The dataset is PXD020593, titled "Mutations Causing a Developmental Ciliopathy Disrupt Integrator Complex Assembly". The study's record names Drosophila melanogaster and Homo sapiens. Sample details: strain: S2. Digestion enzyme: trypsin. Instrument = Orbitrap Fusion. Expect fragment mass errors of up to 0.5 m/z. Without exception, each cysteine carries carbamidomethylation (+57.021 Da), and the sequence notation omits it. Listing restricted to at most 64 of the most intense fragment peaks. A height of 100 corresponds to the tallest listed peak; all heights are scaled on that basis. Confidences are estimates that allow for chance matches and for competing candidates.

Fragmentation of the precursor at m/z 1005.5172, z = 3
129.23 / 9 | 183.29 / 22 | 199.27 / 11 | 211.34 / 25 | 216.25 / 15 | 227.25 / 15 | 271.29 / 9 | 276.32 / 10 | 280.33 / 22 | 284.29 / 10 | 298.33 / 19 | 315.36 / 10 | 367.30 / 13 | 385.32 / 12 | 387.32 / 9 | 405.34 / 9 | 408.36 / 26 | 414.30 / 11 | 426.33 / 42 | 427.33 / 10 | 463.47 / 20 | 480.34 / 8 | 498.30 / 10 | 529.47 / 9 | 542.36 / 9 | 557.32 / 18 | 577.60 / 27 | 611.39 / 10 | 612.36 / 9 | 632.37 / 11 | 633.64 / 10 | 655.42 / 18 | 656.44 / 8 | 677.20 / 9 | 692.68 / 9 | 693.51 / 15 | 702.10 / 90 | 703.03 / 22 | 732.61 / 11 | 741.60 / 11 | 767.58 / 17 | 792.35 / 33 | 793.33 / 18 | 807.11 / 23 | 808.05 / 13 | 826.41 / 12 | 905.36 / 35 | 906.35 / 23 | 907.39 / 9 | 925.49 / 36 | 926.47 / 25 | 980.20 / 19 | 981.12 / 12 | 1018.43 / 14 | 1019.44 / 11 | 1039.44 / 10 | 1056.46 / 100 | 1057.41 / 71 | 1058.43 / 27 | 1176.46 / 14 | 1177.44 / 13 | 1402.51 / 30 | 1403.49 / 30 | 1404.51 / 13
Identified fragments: {"b4+": 414.30, "b9++": 463.47, "b5+": 542.36, "b11++": 577.60, "y5+": 632.37, "b6+": 655.42, "b6+ 13C": 656.44, "b13++": 677.20, "y12++": 702.10, "b14++": 741.60, "y13++": 767.58, "y6+": 792.35, "y6+ 13C": 793.33, "b15++": 807.11, "b8+": 826.41, "y7+": 905.36, "y7+ 13C": 906.35, "b9+": 925.49, "b9+ 13C": 926.47, "y17++": 980.20, "y8+": 1018.43, "y8+ 13C": 1019.44, "b10-NH3+": 1039.44, "b10+": 1056.46, "b10+ 13C": 1057.41, "y10+": 1176.46, "y10+ 13C": 1177.44, "y12+": 1402.51, "y12+ 13C": 1403.49}
Possible peptides:
* KATLQIGNVMPLSQMPEGTIICNLEEK [99%]
Mods: only the fixed ones; Elemental formula: C129H220N34O42S3; Monoisotopic mass: 3013.5287 Da; Mass error: +0.4 ppm; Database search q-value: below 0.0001; Observed mass: 3013.530 Da; Order taken from the database: K1-L4, G7-N8, L12-S13, P16-E17, G18-T19, N23-K27